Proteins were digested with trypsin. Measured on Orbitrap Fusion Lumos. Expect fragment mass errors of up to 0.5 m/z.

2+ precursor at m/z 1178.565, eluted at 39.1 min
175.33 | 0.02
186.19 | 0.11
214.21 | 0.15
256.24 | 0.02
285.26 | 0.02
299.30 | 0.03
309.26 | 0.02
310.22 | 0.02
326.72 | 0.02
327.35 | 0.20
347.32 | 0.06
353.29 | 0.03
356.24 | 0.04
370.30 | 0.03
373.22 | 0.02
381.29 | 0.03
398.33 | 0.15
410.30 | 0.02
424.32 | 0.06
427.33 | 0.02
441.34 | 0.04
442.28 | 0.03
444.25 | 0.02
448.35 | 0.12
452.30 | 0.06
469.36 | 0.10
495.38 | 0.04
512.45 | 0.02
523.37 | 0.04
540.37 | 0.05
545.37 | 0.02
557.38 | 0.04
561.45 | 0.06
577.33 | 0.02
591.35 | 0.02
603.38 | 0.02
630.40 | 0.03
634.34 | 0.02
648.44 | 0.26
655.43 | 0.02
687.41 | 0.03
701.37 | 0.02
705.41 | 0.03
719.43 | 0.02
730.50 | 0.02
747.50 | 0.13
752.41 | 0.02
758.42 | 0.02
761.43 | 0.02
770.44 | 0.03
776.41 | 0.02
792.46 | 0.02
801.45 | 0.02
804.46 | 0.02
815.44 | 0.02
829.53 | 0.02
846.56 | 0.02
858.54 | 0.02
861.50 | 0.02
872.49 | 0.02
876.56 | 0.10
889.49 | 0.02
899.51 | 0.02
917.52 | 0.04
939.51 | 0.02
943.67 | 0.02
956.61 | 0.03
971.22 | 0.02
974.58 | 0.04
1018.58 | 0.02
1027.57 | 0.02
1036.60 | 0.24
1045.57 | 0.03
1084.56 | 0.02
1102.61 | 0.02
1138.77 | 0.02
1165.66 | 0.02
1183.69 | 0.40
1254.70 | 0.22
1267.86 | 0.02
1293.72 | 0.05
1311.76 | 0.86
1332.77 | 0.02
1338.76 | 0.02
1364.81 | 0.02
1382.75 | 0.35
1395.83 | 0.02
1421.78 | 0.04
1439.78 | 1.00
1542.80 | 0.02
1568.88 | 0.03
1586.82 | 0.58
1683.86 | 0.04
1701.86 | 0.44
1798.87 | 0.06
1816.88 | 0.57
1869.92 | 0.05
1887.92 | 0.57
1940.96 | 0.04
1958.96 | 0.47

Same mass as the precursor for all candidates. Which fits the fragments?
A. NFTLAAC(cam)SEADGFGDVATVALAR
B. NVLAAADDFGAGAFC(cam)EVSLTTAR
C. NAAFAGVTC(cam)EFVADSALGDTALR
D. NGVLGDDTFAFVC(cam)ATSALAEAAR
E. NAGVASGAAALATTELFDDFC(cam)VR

It is B, NVLAAADDFGAGAFC(cam)EVSLTTAR. Matching b and y ions: 3 for A, 29 for B, 6 for C, 8 for D and 7 for E.

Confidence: near certain, 99%
Annotated peaks: 175.33 (y1) | 347.32 (y3) | 448.35 (y4) | 561.45 (y5) | 648.44 (y6) | 747.50 (y7) | 876.56 (y8) | 1036.60 (y9) | 1183.69 (y10) | 1254.70 (y11) | 1311.76 (y12) | 1382.75 (y13) | 1439.78 (y14) | 1586.82 (y15) | 1701.86 (y16) | 1816.88 (y17) | 1887.92 (y18) | 1958.96 (y19) | 214.21 (b2) | 327.35 (b3) | 398.33 (b4) | 469.36 (b5) | 540.37 (b6) | 655.43 (b7) | 770.44 (b8) | 917.52 (b9) | 974.58 (b10) | 1045.57 (b11) | 1102.61 (b12) | 630.40 (y6-H2O) | 730.50 (y7-NH3) | 858.54 (y8-H2O) | 1018.58 (y9-H2O) | 1165.66 (y10-H2O) | 1293.72 (y12-H2O) | 1421.78 (y14-H2O) | 1568.88 (y15-H2O) | 1683.86 (y16-H2O) | 1798.87 (y17-H2O) | 1869.92 (y18-H2O) | 1940.96 (y19-H2O) | 309.26 (b3-H2O) | 381.29 (b4-NH3) | 452.30 (b5-NH3) | 523.37 (b6-NH3) | 752.41 (b8-H2O) | 899.51 (b9-H2O) | 956.61 (b10-H2O) | 1027.57 (b11-H2O) | 1084.56 (b12-H2O) | 186.19 (a2) | 299.30 (a3) | 370.30 (a4) | 441.34 (a5) | 512.45 (a6)